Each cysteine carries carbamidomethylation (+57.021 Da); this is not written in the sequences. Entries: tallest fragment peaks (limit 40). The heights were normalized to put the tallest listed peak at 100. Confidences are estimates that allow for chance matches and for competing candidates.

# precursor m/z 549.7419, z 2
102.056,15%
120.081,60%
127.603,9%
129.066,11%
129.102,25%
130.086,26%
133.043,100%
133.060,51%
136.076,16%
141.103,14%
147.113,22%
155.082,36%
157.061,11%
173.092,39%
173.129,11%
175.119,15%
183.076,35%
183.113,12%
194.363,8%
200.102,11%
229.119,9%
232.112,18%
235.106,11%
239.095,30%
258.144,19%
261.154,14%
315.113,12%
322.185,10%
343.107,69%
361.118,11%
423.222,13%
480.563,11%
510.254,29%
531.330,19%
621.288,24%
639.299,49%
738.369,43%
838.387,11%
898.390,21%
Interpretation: EACVESFEK
Match confidence: 0.99
Modified residues: only the fixed ones
Mass error: -0.6 ppm
Share of listed intensity explained: 65%
Labelled peaks:
mz,ion
102.056,a1
120.081,Imm-F
129.102,y1-H2O
130.086,y1-NH3
133.043,Imm-C(cam)
147.113,y1
173.092,a2
183.076,b2-H2O
229.119,VE internal
235.106,SF internal
258.144,y2-H2O
343.107,b3-H2O
361.118,b3
423.222,y3
510.254,y4
621.288,y5-H2O
639.299,y5
738.369,y6
898.390,y7

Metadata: Digestion protease: trypsin. Instrument: Q Exactive HF, HCD.